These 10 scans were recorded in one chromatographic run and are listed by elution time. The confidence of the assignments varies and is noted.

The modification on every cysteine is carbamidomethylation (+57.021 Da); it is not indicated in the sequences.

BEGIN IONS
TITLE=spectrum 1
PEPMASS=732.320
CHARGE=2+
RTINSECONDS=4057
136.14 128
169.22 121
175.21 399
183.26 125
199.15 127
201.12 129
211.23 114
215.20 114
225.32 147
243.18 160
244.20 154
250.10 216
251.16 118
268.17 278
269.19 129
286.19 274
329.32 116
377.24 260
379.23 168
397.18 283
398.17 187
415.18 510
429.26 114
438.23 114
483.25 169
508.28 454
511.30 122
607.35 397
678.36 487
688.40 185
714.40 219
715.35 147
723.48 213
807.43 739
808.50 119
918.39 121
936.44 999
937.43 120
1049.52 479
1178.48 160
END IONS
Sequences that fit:
- [Acetyl]-ENELEEAVMSDR	65%
Fragment annotation: y(8) at 936.44, y(7) at 807.43, b(3) at 415.18, y(6) at 678.36, y(9) at 1049.52, y(4) at 508.28, y(1) at 175.21, y(5) at 607.35, b(3)-H2O at 397.18, b(2)-H2O at 268.17, b(2) at 286.19, y(3) at 377.24, parent-H2O^2 at 723.48, y(10) at 1178.48, b(4)-NH3 at 511.30, y(8)-H2O at 918.39, y(8)+i at 937.43, y(7)+i at 808.50

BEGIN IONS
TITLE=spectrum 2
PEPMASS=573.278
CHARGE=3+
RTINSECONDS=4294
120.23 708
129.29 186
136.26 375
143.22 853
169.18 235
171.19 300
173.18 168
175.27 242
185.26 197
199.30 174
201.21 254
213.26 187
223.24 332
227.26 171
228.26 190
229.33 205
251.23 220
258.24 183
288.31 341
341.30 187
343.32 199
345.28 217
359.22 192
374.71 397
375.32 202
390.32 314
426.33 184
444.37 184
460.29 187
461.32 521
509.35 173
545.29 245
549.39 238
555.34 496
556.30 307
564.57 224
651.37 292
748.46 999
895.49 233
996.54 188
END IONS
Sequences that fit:
- GISYETATFPW[Trp->Kynurenin]AASGR	90%
Fragment annotation: y(7) at 748.46, a(2) at 143.22, imm. F at 120.23, y(5) at 461.32, y(7)^2 at 374.71, imm. Y at 136.26, y(4) at 390.32, b(2) at 171.19, y(6) or b(6) at 651.37, y(1) at 175.27, y(8) at 895.49, y(9) at 996.54, y(5)-NH3 at 444.37, b(3) at 258.24

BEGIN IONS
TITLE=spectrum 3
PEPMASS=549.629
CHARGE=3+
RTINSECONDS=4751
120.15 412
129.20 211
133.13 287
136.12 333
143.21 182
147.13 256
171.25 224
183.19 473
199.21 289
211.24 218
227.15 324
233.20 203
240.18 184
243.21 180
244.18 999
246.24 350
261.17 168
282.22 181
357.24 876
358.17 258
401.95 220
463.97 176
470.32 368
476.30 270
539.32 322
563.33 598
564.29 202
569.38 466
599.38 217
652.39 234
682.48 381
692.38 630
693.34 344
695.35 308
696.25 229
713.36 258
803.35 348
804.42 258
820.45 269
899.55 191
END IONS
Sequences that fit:
- EKVINQ[Deamidated]LTGGLAGM[Oxidation]AK	50%
- EKVIN[Deamidated]QLTGGLAGM[Oxidation]AK	45%
Fragment annotation (best match): b(3) at 357.24, y(3)^2 at 183.19, b(4) at 470.32, y(14)^2 at 695.35, y(5)-NH3 at 476.30, b(6) at 713.36, b(3)+i at 358.17, y(1) at 147.13, y(1)-H2O at 129.20, b(2)-H2O at 240.18

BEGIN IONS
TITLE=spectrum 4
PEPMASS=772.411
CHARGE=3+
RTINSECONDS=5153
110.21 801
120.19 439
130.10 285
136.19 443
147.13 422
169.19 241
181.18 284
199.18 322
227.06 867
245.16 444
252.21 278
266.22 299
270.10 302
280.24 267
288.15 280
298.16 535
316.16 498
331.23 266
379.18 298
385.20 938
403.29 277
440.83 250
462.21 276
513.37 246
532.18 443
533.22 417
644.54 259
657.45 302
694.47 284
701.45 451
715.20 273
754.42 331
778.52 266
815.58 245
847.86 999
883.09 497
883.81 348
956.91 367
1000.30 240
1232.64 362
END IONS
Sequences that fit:
- [Carbamyl]-DSASFAPLHNPAHLIGIAEALK	25%
Fragment annotation: y(16)^2 at 847.86, imm. H at 110.21, y(17)^2 at 883.09, y(7) at 701.45, imm. F at 120.19, y(1) at 147.13, y(18)^2 at 956.91, y(12) at 1232.64, y(5)^2 at 266.22, y(1)-NH3 at 130.10, y(3) at 331.23, y(6) at 644.54, y(5)-H2O at 513.37, y(19)^2 at 1000.30

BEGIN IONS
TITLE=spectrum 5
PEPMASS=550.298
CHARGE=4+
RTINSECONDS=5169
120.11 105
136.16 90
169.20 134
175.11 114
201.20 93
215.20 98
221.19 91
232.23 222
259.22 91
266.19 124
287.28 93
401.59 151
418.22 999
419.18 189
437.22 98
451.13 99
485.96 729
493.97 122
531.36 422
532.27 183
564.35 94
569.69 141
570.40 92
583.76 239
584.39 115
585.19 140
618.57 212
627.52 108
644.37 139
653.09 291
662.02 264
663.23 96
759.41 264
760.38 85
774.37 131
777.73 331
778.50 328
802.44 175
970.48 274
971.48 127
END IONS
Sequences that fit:
- [Delta:H(2)C(2)]-LFIHHQPAPVSSVDLLGEGR	80%
Fragment annotation: y(4) at 418.22, b(8)^2 at 485.96, y(5) at 531.36, b(14)^2 at 777.73, b(8) at 970.48, b(12)-H2O^2 at 662.02, y(7) at 759.41, b(10)^2 at 583.76, y(2) at 232.23, b(11)-H2O^2 at 618.57, y(4)+i at 419.18, y(5)+i at 532.27, b(6) at 802.44, y(6) at 644.37, b(8)+i at 971.48, y(5)^2 at 266.19, y(1) at 175.11, b(11)^2 at 627.52, imm. F at 120.11, b(2) at 287.28, a(2) at 259.22, y(7)+i at 760.38

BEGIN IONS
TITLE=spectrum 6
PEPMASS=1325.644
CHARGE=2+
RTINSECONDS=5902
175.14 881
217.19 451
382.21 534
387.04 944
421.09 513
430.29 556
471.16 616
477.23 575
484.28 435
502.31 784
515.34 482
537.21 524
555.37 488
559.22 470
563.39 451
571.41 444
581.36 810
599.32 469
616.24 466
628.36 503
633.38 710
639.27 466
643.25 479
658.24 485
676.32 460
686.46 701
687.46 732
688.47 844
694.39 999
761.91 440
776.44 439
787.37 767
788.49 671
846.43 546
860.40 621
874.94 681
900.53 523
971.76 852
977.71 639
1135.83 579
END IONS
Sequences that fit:
- LPYGVQADEQDCQDAIAFIKPDR at M+1	60%
- AGYANPVRAATSEIGVSGGSFSNYFK	10%
Fragment annotation (best match): y(3) at 387.04, y(1) at 175.14, y(7) at 846.43, y(5) at 628.36, b(6) at 658.24, y(4) at 515.34

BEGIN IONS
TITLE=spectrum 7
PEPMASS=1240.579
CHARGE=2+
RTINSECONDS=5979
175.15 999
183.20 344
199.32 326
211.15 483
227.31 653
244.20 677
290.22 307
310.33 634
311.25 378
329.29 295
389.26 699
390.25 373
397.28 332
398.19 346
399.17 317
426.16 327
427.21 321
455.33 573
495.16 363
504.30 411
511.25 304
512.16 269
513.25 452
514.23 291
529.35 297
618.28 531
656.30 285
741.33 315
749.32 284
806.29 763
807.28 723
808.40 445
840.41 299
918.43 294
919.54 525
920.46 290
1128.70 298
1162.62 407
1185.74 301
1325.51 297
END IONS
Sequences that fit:
- SNNGSSPLVLWYN[Deamidated]QLGMNDVDR	45%
- SNNGSSPLVLWYNQ[Deamidated]LGMNDVDR	35%
- SNN[Deamidated]GSSPLVLWYNQLGMNDVDR	5%
Fragment annotation (best match): y(1) at 175.15, y(7) at 806.29, y(3) at 389.26, y(5) at 618.28, y(8) at 919.54, y(4) at 504.30, y(10) at 1162.62, y(2) at 290.22, b(6)-H2O at 529.35, y(11) at 1325.51, y(8)+i at 920.46, y(6) at 749.32

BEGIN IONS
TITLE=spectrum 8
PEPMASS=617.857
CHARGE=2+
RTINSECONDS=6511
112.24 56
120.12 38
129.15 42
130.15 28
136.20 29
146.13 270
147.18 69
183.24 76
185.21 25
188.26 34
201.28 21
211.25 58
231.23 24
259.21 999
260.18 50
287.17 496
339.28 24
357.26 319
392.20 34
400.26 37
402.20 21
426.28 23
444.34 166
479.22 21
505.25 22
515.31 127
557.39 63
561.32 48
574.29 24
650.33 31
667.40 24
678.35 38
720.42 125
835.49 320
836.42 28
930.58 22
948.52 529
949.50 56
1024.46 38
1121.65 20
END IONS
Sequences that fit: no confident match

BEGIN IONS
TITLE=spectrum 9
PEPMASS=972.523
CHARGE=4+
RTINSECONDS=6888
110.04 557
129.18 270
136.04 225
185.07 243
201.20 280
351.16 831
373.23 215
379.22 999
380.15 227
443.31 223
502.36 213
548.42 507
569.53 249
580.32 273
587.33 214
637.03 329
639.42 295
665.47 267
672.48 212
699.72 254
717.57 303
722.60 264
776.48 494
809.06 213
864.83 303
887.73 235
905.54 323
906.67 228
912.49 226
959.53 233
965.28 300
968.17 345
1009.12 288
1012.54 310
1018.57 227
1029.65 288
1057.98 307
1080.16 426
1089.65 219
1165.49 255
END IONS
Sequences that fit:
- GLAHPLKPVVM[Oxidation]LGNN[Deamidated]GLTEGVLAEIEQALEHHELIK	80%
- GLAHPLKPVVM[Oxidation]LGN[Deamidated]NGLTEGVLAEIEQALEHHELIK	10%
Fragment annotation (best match): b(4) at 379.22, imm. H at 110.04, y(6) at 776.48, y(19)^2 at 1080.16, parent-H2O^4 at 968.17, b(12)^2 at 637.03, y(7) at 905.54, b(10) at 1012.54, b(21)^2 or y(29)^3 at 1057.98, b(7) at 717.57, b(17)^2 at 864.83, y(17)^2 at 965.28, y(5) at 639.42, y(18)^2 at 1029.65, b(11)^2 at 580.32, y(1)-H2O at 129.18, b(13)^2 at 665.47, b(14)^2 at 722.60, y(21)^2 at 1165.49, y(26)^3 at 959.53, y(7)+i at 906.67, b(4)+i at 380.15, y(8) at 1018.57, y(9) at 1089.65, y(3) at 373.23, y(4) at 502.36

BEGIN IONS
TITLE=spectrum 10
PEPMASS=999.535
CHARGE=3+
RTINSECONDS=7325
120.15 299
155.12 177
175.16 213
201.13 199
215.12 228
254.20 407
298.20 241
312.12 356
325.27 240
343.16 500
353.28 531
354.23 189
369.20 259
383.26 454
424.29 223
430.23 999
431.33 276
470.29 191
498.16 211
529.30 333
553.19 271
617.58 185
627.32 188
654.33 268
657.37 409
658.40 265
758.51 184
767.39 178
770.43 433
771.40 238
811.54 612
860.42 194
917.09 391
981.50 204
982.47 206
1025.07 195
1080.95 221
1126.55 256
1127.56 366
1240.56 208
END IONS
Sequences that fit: no confident match

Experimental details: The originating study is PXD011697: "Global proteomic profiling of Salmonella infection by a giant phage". Cells pelleted, boiled in SDS buffer, separated on 12% SDS-PAGE, each lane cut into six slices, reduced (TCEP), alkylated (iodoacetamide), trypsin digested in gel; HPLC-ESI-MS/MS on Orbitrap Fusion Lumos. Conditions of this sample: organism: Salmonella enterica serovar Typhimurium; material: cells; medium: M9CA medium with glucose. Proteolytic enzyme: trypsin. Acquired on Orbitrap Fusion Lumos. Fragment masses are of low resolution, good to about 0.5 m/z.